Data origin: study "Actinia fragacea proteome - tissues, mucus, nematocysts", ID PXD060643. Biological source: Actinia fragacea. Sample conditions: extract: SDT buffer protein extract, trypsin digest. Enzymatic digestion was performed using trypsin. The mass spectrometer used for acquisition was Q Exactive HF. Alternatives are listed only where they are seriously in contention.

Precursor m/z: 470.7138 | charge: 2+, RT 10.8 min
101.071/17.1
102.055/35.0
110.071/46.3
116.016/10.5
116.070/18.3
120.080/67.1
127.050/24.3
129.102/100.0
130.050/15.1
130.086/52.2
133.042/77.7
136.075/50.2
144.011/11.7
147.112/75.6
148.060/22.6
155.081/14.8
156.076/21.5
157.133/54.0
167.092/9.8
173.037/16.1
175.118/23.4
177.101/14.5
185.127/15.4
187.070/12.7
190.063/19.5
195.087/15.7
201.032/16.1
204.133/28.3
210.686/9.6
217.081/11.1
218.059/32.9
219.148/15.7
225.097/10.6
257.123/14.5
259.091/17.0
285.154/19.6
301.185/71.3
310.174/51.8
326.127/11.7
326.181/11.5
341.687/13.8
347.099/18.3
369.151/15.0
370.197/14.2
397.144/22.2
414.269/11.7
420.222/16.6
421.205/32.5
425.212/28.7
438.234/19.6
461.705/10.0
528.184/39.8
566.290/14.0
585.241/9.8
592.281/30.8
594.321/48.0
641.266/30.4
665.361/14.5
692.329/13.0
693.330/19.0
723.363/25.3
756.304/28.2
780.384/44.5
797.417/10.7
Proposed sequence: unidentified